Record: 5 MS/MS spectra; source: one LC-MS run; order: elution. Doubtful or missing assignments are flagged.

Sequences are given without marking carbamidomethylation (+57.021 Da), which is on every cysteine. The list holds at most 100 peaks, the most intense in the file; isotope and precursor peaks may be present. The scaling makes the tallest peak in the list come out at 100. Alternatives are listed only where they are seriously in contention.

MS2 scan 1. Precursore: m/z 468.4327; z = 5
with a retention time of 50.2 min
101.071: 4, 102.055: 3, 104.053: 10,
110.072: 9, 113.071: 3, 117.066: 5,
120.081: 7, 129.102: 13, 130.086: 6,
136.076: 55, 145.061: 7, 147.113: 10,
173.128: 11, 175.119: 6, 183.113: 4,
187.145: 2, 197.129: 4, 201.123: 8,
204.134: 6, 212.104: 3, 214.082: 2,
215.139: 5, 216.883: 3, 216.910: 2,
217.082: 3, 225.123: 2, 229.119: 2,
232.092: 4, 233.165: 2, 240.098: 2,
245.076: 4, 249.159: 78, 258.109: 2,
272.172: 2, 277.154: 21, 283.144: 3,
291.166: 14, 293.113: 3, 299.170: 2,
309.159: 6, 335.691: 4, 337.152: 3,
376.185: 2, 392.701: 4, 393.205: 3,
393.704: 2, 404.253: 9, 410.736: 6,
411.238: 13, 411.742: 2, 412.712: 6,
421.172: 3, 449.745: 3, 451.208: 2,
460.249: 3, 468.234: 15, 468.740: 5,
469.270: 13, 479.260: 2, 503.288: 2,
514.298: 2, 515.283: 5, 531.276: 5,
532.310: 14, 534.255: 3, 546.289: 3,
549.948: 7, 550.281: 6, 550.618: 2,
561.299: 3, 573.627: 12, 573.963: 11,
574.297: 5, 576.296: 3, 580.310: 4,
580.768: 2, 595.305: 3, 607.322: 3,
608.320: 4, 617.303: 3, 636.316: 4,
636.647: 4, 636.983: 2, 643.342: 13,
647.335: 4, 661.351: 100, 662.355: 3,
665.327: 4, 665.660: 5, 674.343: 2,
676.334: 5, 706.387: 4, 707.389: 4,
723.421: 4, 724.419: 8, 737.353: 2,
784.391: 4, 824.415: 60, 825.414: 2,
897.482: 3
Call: SGSISGMAGGR(me)GSGGHALHAGSEGVK
Probability: 0.35
Could also be: another sequence or form (0.65)
Identified fragments: 102.055 Imm-E | 104.053 Imm-M | 110.072 Imm-H | 117.066 a2 | 129.102 y1-H2O | 130.086 y1-NH3 | 145.061 b2 | 147.113 y1 | 214.082 b3-H2O | 232.092 b3 | 392.701 y8++ | 393.205 y8++ isotope | 393.704 y8++ 2nd isotope | 549.948 y18+++ | 550.281 y18+++ isotope | 550.618 y18+++ 2nd isotope | 573.627 y19+++ | 573.963 y19+++ isotope | 574.297 y19+++ 2nd isotope | 576.296 y6 | 617.303 y20+++ | 636.316 y21+++ | 636.647 y21+++ isotope | 636.983 y21+++ 2nd isotope | 647.335 y7 | 665.327 y22+++ | 665.660 y22+++ isotope | 784.391 y8 | 824.415 y18++ | 897.482 y9

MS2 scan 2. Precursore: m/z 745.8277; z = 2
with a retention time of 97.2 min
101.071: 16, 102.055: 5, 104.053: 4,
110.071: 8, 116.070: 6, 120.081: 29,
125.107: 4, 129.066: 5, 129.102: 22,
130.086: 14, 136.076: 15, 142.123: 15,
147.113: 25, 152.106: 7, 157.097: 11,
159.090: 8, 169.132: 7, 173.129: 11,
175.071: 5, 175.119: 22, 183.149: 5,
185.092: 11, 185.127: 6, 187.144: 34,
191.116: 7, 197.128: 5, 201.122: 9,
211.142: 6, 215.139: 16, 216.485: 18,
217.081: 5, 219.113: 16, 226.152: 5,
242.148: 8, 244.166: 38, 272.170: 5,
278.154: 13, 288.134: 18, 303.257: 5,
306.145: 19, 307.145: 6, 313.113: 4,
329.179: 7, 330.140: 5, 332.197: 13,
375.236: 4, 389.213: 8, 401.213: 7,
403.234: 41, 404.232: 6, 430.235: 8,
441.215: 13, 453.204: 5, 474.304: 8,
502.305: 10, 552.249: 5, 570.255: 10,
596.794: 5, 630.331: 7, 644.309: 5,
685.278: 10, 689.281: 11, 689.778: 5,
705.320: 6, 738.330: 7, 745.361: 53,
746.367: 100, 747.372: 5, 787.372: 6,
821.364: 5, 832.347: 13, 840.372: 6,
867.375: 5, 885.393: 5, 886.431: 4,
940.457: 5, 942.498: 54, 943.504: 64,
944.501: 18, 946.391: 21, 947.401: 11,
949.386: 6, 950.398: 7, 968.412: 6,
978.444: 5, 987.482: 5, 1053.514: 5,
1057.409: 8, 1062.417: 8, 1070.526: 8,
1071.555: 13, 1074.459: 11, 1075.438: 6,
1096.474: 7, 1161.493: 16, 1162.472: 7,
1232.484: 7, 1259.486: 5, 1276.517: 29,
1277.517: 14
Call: LTN(deam)SQNFDEYMK
Probability: 0.65
Could also be: LTNSQ(deam)NFDEYMK (0.30)
The peaks do not settle the modification site.
Taxon: Homo sapiens
Identified fragments for the first candidate: 101.071 Imm-Q | 102.055 Imm-E | 104.053 Imm-M | 120.081 Imm-F | 129.102 y1-H2O | 130.086 y1-NH3 | 136.076 Imm-Y | 147.113 y1 | 187.144 a2 | 197.128 b2-H2O | 215.139 b2 | 278.154 y2 | 330.140 internal-SQN | 441.215 y3 | 552.249 y4-H2O | 570.255 y4 | 685.278 y5 | 689.281 y11++ | 689.778 y11++ isotope | 832.347 y6 | 946.391 y7 | 947.401 y7 isotope | 1057.409 y8-NH3 | 1074.459 y8 | 1161.493 y9 | 1259.486 y10-NH3 | 1276.517 y10 | 1277.517 y10 isotope

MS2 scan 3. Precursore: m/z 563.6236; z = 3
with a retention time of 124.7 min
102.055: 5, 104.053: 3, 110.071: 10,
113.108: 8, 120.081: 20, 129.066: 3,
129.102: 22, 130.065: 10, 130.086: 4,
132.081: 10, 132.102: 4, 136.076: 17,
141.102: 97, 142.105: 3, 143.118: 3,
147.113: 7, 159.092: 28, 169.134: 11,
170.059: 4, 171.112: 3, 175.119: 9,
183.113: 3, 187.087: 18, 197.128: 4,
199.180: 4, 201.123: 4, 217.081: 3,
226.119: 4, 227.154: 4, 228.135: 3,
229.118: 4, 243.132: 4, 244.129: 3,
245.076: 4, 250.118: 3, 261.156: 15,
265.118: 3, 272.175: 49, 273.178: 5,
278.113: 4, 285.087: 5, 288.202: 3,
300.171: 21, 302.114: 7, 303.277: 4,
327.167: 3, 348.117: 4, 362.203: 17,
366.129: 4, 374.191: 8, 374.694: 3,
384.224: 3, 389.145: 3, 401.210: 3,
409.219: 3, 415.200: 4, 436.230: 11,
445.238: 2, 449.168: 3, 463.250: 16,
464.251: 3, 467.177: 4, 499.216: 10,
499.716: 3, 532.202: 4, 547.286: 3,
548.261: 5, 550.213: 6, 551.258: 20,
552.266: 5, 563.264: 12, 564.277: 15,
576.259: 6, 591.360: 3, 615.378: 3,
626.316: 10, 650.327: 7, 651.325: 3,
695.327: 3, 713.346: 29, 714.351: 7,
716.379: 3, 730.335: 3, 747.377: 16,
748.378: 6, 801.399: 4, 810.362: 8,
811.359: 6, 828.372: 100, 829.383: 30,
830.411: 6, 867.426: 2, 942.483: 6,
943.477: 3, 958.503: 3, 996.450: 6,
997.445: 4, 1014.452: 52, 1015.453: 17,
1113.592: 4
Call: AGFYHPGVLPVN(deam)NFR
Probability: 0.95
Could also be: none found
Mods: deamidation on N12
Taxon: Homo sapiens
Identified fragments: 110.071 Imm-H | 120.081 Imm-F | 129.066 b2 | 136.076 Imm-Y | 175.119 y1 | 374.191 y6++ | 374.694 y6++ isotope | 415.200 b8++ | 436.230 y3 | 548.261 a5 | 551.258 y4 | 552.266 y4 isotope | 576.259 b5 | 650.327 y5 | 651.325 y5 isotope | 730.335 b7 | 747.377 y6 | 748.378 y6 isotope | 942.483 b9

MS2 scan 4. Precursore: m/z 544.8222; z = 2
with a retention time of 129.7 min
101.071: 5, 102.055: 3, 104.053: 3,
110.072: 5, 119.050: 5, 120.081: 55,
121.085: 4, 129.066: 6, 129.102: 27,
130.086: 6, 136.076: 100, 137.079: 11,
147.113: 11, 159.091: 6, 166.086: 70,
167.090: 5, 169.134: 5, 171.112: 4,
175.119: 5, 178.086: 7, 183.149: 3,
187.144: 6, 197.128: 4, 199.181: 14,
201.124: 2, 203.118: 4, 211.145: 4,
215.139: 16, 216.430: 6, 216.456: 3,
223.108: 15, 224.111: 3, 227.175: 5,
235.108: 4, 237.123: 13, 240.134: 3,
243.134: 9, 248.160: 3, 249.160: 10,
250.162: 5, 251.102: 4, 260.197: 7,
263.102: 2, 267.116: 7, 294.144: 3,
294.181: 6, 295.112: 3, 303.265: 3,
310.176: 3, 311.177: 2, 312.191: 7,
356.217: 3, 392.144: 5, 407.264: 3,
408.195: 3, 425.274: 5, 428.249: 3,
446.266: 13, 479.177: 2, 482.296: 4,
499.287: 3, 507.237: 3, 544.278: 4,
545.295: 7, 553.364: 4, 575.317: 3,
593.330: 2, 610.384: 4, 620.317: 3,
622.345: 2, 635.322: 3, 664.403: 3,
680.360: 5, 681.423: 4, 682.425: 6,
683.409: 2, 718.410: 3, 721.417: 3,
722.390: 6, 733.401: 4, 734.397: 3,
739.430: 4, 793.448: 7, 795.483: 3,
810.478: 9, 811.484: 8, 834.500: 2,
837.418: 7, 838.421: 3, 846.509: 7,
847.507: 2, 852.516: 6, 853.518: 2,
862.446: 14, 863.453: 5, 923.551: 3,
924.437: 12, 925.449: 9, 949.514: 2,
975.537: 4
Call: LEKPLTIGAF
Probability: 0.99
Could also be: none found
Mods: none
Taxon: Homo sapiens
Identified fragments: 102.055 Imm-E | 120.081 Imm-F | 121.085 Imm-F isotope | 166.086 y1 | 167.090 y1 isotope | 215.139 a2 | 237.123 y2 | 243.134 b2 | 294.144 y3 | 294.181 internal-PLT-H2O | 312.191 internal-PLT | 425.274 internal-PLTI | 482.296 internal-PLTIG | 664.403 b6-H2O | 718.410 y7 | 795.483 b7 | 834.500 b8-H2O | 846.509 y8 | 847.507 y8 isotope | 852.516 b8 | 853.518 b8 isotope | 923.551 b9 | 975.537 y9

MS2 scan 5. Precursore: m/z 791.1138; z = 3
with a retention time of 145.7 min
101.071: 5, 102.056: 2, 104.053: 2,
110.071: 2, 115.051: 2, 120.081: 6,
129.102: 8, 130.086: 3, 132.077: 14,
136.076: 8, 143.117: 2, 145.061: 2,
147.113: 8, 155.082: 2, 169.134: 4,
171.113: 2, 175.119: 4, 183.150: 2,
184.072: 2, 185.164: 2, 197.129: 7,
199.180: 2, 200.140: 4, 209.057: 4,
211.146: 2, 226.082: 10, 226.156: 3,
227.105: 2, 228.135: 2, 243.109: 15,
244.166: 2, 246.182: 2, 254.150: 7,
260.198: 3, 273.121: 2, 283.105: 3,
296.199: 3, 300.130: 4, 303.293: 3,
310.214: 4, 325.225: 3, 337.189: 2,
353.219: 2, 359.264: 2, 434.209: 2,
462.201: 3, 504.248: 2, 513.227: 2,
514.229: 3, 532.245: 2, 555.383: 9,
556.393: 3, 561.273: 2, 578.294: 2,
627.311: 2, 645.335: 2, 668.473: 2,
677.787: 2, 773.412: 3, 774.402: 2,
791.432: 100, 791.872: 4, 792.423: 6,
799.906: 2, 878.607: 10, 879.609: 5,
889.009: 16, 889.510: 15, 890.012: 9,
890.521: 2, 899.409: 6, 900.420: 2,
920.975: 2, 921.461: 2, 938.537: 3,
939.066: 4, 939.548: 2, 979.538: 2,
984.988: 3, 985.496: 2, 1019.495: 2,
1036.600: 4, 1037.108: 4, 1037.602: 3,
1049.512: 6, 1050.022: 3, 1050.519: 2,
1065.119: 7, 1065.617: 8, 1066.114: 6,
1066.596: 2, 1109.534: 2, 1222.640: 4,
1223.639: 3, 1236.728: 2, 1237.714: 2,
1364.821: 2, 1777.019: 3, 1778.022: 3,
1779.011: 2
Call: NQGPVVPESVKN(deam)QDPILPVLVK
Probability: 0.90
Could also be: NQGPVVPESVKNQ(deam)DPILPVLVK (0.05)
The peaks do not settle the modification site.
Mods: deamidation on N12
Taxon: Homo sapiens
Identified fragments for the first candidate: 101.071 Imm-Q | 102.056 Imm-E | 129.102 y1-H2O | 130.086 y1-NH3 | 147.113 y1 | 226.082 b2-NH3 | 243.109 b2 | 246.182 y2 | 254.150 internal-GPV | 283.105 b3-NH3 | 296.199 internal-PVV | 300.130 b3 | 310.214 internal-LPV | 353.219 internal-GPVV | 359.264 y3 | 555.383 y5 | 578.294 b6-NH3 | 668.473 y6 | 878.607 y8 | 879.609 y8 isotope | 889.009 y16++ | 889.510 y16++ isotope | 890.012 y16++ 2nd isotope | 890.521 y16++ 3rd isotope | 938.537 y17++ | 1036.600 y19++ | 1037.108 y19++ isotope | 1037.602 y19++ 2nd isotope | 1065.119 y20++ | 1065.617 y20++ isotope | 1066.114 y20++ 2nd isotope | 1236.728 y11 | 1364.821 y12 | 1777.019 y16 | 1778.022 y16 isotope | 1779.011 y16 2nd isotope

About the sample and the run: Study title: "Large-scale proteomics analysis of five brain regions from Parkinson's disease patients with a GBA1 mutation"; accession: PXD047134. The material is from Homo sapiens. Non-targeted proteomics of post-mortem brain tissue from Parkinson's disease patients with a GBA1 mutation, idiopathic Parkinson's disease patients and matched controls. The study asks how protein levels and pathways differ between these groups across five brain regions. Experimental condition: material: brain tissue; clinical group: idiopathic Parkinson's disease. Digestion enzyme: trypsin. Acquisition: HCD on Q Exactive HF.